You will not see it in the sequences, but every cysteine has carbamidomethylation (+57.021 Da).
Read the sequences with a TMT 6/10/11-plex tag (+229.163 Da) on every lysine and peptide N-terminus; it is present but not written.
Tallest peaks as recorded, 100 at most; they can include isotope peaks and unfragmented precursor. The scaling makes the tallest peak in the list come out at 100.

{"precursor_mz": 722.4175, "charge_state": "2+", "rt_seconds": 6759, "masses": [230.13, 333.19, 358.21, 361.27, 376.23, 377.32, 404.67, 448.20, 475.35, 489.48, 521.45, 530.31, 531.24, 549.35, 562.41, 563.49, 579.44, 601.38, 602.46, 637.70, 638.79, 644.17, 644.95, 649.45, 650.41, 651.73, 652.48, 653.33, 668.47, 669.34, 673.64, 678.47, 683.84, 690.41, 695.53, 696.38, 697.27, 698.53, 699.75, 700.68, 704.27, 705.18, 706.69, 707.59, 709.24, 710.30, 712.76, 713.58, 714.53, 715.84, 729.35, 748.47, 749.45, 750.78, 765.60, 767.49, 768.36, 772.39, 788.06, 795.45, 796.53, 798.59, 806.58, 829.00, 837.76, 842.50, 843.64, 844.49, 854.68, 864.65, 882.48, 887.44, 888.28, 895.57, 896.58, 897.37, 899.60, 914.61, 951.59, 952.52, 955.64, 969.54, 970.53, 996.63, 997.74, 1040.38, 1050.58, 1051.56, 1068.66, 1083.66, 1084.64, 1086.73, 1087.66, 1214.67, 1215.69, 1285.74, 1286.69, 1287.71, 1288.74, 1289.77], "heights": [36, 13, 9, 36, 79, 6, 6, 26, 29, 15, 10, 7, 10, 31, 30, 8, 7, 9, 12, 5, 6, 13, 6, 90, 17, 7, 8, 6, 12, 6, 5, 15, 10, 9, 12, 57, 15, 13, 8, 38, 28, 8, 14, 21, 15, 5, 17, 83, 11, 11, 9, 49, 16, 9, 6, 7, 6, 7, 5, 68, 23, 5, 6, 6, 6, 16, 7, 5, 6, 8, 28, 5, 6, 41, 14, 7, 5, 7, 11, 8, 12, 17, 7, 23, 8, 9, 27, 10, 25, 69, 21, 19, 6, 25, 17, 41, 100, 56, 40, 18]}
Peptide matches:
1. MSTFVSSVK (0.99)
Mass error: -0.3 ppm
Taxon: Homo sapiens
Measured neutral mass: 1442.820 Da
Annotated peaks:
m/z 376.23: y1
m/z 475.35: y2
m/z 562.41: y3
m/z 649.45: y4
m/z 748.47: y5
m/z 895.57: y6
m/z 996.63: y7
m/z 1083.66: y8
m/z 361.27: b1
m/z 448.20: b2
m/z 549.35: b3
m/z 696.38: b4
m/z 795.45: b5
m/z 882.48: b6
m/z 969.54: b7
m/z 1068.66: b8
m/z 358.21: y1-H2O
m/z 531.24: b3-H2O
m/z 678.47: b4-H2O
m/z 951.59: b7-H2O
m/z 1050.58: b8-H2O
m/z 333.19: a1
m/z 521.45: a3
m/z 767.49: a5
m/z 713.58: prec-H2O++
m/z 377.32: y1 13C
m/z 563.49: y3 13C
m/z 650.41: y4 13C
m/z 697.27: b4 13C
m/z 749.45: y5 13C
m/z 796.53: b5 13C
m/z 896.58: y6 13C
m/z 970.53: b7 13C
m/z 997.74: y7 13C
m/z 1051.56: b8-H2O 13C
m/z 1084.64: y8 13C

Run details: This one is from Homo sapiens. Protease used: trypsin. Spectra were acquired by CID fragmentation; the instrument was Orbitrap Fusion. Fragment m/z values are accurate only to about 0.5.